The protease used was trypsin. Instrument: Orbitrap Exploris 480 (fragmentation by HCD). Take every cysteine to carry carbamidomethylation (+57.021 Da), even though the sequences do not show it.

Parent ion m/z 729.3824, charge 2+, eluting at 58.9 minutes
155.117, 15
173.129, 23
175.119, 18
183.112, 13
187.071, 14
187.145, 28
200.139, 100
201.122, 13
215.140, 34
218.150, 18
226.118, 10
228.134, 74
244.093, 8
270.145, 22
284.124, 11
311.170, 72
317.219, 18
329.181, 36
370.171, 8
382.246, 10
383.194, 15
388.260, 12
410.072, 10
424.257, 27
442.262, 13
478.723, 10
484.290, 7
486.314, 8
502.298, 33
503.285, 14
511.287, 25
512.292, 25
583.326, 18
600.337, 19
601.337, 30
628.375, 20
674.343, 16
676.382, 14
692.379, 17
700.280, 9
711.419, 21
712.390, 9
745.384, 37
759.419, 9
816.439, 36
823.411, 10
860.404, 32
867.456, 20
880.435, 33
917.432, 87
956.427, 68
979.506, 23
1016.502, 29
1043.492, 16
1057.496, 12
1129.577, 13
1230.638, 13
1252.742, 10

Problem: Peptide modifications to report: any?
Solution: Yes, modified as follows: deamidation on N7.

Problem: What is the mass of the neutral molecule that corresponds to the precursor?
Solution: The expression (m/z − 1.00728) × 2 evaluates to 1456.750 Da.

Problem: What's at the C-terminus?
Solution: K, lysine.

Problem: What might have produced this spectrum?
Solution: NITLVGN[+0.9840]AGDGQVAK
Assignment confidence: secure, 99%

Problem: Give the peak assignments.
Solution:
mz,ion
200.139,a2
917.432,y10
228.134,b2
311.170,b3-H2O
745.384,y8
329.181,b3
215.140,internal IT
502.298,y5
860.404,y9
1016.502,y11
187.145,internal IT-CO
424.257,b4-H2O
317.219,y3
218.150,y2
674.343,y7
187.071,internal N[+0.9840]A
1230.638,y13
201.122,y2-NH3
1129.577,y12
442.262,b4
244.093,internal GN[+0.9840]A

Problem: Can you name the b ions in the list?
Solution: b2, b3 and b4.

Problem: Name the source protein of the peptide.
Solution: Tartronate semialdehyde reductase (garR, Q1LMW1), residues 156 to 170.

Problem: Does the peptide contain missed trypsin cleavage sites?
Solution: No missed cleavages.

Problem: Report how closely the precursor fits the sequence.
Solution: The calculated m/z comes out at 729.3834, for an error of -1.3 ppm.